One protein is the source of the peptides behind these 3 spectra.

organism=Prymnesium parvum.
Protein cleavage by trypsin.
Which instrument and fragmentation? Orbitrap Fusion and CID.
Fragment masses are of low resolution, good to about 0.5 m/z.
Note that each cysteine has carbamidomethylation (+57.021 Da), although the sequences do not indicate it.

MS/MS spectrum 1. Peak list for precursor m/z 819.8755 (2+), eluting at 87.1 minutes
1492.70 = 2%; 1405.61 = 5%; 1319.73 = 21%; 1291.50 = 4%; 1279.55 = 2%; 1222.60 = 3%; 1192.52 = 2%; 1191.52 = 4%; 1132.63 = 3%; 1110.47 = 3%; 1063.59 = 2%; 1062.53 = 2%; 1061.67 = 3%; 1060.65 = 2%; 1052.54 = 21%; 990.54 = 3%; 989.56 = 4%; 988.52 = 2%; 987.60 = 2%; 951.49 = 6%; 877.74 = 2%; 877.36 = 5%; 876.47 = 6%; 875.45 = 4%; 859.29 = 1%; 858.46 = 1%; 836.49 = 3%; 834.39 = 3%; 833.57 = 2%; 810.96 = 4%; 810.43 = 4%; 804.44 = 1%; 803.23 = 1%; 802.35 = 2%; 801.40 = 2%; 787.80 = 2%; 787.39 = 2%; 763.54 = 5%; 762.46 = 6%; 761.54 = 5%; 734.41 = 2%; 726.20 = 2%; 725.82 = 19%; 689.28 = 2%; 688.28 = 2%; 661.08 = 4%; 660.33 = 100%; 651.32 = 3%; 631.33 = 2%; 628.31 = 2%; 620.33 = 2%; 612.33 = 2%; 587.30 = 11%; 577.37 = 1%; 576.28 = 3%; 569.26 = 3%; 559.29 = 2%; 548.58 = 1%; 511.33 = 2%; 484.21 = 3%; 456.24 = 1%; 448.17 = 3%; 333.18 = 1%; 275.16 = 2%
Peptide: GMMPGITDM(+15.99)LQDVSK [99%]
Fragment ions: 448.17 -> y4 | 456.24 -> b5-H2O | 569.26 -> b6-H2O | 576.28 -> y5 | 587.30 -> b6 | 651.32 -> y12-H2O 2+ | 660.33 -> y12 2+ | 688.28 -> b7 | 725.82 -> y13 2+ | 810.96 -> precursor-H2O 2+ | 836.49 -> y7 | 951.49 -> y8 | 1052.54 -> y9 | 1191.52 -> b11 | 1192.52 -> b11 M+1 | 1222.60 -> y11 | 1319.73 -> y12 | 1405.61 -> b13 | 1492.70 -> b14

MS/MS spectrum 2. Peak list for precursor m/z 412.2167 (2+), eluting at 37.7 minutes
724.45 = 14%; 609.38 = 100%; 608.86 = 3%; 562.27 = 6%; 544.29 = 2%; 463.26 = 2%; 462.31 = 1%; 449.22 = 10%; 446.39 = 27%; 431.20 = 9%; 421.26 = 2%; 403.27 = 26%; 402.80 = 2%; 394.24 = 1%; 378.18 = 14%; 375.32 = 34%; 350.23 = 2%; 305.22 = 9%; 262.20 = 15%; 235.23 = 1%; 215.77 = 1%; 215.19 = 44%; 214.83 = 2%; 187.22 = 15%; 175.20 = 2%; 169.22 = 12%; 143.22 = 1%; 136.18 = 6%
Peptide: VDYALSR [99%]
Fragment ions: 136.18 -> imm Y | 175.20 -> y1 | 187.22 -> a2 | 215.19 -> b2 | 262.20 -> y2 | 305.22 -> y5 2+ | 350.23 -> a3 | 375.32 -> y3 | 378.18 -> b3 | 403.27 -> precursor-H2O 2+ | 431.20 -> b4-H2O | 446.39 -> y4 | 449.22 -> b4 | 544.29 -> b5-H2O | 562.27 -> b5 | 609.38 -> y5 | 724.45 -> y6

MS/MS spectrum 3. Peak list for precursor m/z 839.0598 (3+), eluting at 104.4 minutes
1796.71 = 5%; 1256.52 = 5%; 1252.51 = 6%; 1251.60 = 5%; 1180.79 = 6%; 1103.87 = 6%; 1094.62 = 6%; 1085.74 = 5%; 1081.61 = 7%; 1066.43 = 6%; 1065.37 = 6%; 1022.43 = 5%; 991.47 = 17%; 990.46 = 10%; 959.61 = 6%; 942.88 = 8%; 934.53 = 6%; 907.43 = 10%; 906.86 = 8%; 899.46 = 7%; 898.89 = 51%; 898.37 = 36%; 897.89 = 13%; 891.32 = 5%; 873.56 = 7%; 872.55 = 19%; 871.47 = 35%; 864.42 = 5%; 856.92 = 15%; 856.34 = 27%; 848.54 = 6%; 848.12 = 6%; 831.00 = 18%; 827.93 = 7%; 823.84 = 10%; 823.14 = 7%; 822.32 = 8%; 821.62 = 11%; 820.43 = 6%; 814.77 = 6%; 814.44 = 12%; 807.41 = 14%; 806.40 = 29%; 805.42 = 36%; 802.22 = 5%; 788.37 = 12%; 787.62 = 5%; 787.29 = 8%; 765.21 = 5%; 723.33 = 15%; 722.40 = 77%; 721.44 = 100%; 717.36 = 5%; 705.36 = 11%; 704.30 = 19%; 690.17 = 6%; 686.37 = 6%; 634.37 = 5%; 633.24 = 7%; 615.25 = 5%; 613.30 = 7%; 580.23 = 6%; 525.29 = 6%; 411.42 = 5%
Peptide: QDFLEATPYWDQSNVPVNTYK [99%]
Fragment ions: 525.29 -> y4 | 615.25 -> b5-H2O | 633.24 -> b5 | 686.37 -> b6-H2O | 704.30 -> b6 | 721.44 -> y6 | 787.29 -> b7-H2O | 788.37 -> b7-NH3 | 805.42 -> b7 | 820.43 -> y7 | 848.54 -> b14 2+ | 856.34 -> y14 2+ | 898.37 -> b15 2+ | 934.53 -> y8 | 1065.37 -> b9 | 1094.62 -> b19-H2O 2+ | 1251.60 -> b10

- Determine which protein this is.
  ferredoxin--NADP(+) reductase (AB1Y20_018307, A0AB34JQG2).

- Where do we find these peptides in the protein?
  QDFLEATPYWDQSNVPVNTYK (53-73), VDYALSR (276-282), GMMPGITDMLQDVSK (322-336).

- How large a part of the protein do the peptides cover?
  43 of 360 residues covered (12%).